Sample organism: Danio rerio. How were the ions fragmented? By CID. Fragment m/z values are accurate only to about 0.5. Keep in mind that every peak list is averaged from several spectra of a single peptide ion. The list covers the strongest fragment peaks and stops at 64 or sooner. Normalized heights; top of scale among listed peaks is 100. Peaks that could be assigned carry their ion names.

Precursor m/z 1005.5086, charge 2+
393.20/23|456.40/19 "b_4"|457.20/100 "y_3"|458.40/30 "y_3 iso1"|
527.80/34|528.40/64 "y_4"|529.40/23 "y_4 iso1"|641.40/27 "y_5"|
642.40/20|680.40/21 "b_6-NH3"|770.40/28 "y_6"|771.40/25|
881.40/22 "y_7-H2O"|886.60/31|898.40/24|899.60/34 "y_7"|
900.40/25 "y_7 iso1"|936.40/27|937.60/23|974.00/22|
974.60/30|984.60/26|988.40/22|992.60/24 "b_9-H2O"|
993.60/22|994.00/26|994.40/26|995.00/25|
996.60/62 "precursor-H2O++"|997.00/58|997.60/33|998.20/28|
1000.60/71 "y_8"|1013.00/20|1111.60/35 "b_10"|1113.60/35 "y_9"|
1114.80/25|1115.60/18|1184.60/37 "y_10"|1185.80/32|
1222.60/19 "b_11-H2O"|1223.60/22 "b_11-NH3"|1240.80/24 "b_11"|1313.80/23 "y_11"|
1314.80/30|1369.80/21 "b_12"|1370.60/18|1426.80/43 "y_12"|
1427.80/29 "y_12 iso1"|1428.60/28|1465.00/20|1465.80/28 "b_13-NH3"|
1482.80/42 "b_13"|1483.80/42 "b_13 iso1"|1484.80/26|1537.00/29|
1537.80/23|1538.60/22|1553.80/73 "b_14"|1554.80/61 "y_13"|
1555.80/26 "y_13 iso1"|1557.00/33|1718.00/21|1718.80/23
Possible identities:
#1 DLNLQIEALTEELAYM[Oxidation]K (almost certain, 99%)
Modifications: oxidation on M16
Cleavages seen: 11 of 16
Order not shown by the fragments: D1-L4, Y15-K17